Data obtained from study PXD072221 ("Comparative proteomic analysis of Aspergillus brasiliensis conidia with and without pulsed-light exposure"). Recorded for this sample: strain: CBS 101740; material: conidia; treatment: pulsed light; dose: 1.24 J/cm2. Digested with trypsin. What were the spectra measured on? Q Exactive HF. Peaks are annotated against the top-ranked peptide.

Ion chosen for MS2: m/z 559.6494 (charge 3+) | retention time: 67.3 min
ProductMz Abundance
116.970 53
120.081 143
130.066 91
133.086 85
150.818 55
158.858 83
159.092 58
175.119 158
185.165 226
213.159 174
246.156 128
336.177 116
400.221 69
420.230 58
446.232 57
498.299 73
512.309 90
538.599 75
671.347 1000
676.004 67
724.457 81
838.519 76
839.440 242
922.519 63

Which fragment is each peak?
y_1 at 175.119, a_2 at 185.165, b_2 at 213.159, y_2 at 246.156, y_6++ at 336.177, y_8++ at 420.230, y_4 at 446.232, b_5 at 498.299, y_6 at 671.347, b_7 at 724.457, b_8 at 838.519, y_8 at 839.440

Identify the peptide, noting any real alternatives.
VLAVDLLNPAPQAEAR
Posterior probability: 0.99
Other candidates: n/a

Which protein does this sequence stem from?
40S ribosomal protein S27 (ASPBRDRAFT_191493, A0A1L9V2T0), residues 398 to 413.

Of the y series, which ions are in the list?
y1, y2, y4, y6 and y8.